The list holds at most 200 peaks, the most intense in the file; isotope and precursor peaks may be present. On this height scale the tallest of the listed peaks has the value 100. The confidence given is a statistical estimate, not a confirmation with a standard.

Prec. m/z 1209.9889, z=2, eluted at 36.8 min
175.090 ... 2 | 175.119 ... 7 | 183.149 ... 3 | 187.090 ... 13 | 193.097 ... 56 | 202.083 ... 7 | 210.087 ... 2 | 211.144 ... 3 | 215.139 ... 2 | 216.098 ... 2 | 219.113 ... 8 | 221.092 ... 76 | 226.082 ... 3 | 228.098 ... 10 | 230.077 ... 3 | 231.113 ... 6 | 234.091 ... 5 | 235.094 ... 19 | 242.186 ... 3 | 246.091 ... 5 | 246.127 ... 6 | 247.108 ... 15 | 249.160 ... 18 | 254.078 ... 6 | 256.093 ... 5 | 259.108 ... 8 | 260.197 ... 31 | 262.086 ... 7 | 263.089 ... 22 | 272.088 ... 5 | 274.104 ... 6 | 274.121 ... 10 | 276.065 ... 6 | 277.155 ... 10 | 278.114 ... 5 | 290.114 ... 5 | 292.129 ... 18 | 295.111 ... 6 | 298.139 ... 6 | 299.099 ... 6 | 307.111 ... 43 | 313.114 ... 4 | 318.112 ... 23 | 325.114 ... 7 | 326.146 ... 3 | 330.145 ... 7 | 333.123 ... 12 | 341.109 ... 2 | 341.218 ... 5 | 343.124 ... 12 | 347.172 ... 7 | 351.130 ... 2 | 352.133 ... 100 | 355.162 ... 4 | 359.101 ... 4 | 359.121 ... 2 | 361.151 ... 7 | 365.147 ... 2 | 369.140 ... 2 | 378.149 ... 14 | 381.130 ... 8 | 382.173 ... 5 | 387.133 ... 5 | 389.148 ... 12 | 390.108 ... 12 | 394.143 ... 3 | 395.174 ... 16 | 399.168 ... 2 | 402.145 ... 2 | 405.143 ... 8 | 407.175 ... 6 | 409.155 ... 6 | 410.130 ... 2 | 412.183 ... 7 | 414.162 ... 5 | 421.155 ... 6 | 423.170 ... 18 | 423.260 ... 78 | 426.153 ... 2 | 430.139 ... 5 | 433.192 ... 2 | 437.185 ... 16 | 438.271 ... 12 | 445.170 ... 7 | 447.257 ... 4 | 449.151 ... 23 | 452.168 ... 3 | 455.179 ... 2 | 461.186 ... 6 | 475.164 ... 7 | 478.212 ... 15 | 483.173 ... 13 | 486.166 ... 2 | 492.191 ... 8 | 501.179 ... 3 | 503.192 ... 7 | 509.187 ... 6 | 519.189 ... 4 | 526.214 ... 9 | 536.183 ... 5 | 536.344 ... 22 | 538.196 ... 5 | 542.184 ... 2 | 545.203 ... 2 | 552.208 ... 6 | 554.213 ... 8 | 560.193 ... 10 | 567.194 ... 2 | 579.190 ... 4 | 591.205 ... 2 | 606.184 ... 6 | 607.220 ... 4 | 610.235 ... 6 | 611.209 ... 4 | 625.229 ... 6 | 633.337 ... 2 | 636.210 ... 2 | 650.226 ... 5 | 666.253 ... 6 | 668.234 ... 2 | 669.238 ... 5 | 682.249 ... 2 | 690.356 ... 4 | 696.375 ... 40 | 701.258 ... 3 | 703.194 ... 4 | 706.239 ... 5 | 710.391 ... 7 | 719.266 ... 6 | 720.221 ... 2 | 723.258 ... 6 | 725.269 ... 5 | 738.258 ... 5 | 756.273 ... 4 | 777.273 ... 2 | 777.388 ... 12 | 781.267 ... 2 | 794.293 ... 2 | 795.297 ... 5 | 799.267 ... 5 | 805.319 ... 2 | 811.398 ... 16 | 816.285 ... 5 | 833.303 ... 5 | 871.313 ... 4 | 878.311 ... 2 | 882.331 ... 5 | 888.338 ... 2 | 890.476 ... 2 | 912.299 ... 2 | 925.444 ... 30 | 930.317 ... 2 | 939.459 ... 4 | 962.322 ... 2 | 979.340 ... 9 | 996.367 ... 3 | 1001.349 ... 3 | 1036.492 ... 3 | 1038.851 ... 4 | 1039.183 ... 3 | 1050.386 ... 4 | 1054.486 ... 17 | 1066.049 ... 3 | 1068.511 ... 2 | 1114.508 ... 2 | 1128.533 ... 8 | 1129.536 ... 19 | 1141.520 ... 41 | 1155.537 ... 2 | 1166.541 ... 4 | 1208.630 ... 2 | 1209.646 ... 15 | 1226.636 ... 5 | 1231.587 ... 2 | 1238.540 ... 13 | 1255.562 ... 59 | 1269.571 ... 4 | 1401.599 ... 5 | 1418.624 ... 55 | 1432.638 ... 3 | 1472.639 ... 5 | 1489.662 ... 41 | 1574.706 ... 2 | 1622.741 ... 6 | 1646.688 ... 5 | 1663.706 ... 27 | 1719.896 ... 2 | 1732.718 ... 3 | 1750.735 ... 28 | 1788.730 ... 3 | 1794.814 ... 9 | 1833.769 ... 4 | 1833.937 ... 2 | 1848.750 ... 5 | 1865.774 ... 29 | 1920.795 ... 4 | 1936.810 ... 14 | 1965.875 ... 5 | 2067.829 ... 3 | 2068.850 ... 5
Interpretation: GYMMADSC(+71.04)AYNSENDC(+57.02)IYIK - 0.90
Mods: propionamide on C8 and carbamidomethylation on C16 | Molecular formula: C101H151N25O36S4 | Calculated monoisotopic mass: 2417.9636 Da | Share of listed intensity explained: 61% | Bond coverage: 17 of 19 | Source protein: Ribosome biogenesis protein TSR1, putative (PF3D7_1451900, Q8IKV7) | Position in protein: 256-275 | Organism: Plasmodium falciparum | Precursor neutral mass: 2417.963 Da
What each peak is:
a(2)+	193.097
internal NS	202.083
b(2)+	221.092
internal ND	230.077
internal SC(+71.04)-CO	234.091
internal MM-CO	235.094
y(2)-H2O+	242.186
internal C(+71.04)A	246.091
internal C(+57.02)I-CO	246.127
internal IY-CO	249.160
internal ADS-H2O	256.093
y(2)+	260.197
internal SC(+71.04)	262.086
internal MM	263.089
internal ADS	274.104
internal C(+57.02)I	274.121
internal DC(+57.02)	276.065
internal IY	277.155
internal YN	278.114
internal YM	295.111
internal MAD	318.112
internal SC(+71.04)A	333.123
internal END-H2O	341.109
b(3)+	352.133
internal END	359.121
internal YNS	365.147
internal DC(+57.02)I	389.148
internal NDC(+57.02)	390.108
internal MADS	405.143
internal C(+71.04)AY	409.155
y(3)+	423.260
internal YMM	426.153
internal C(+57.02)IY	437.185
internal NSEN	445.170
internal MMAD	449.151
a(4)+	455.179
b(4)+	483.173
internal NDC(+57.02)I	503.192
a(5)+	526.214
y(4)+	536.344
b(5)+	554.213
b(6)+	669.238
y(5)+	696.375
b(7)-H2O+	738.258
b(7)+	756.273
y(6)+	811.398
b(8)-H2O+	912.299
y(7)+	925.444
b(8)+	930.317
b(9)+	1001.349
y(8)+	1054.486
y(9)+	1141.520
y(10)-NH3+	1238.540
y(10)+	1255.562
y(11)-NH3+	1401.599
y(11)+	1418.624
y(12)-NH3+	1472.639
y(12)+	1489.662
y(13)-NH3+	1646.688
y(13)+	1663.706
y(14)-H2O+	1732.718
y(14)+	1750.735
y(15)-NH3+	1848.750
y(15)+	1865.774
y(16)+	1936.810
y(17)+	2067.829
y(17)+ isotope	2068.850

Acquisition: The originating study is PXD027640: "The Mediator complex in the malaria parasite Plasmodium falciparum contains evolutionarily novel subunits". Sample organism: Plasmodium falciparum 3D7. Sample details: strain: 3D7; genotype: PfMed31 HA-tagged; treatment: bait: PfMed31-HA. Digestion enzyme: trypsin. Mass spectrometer used: Q Exactive.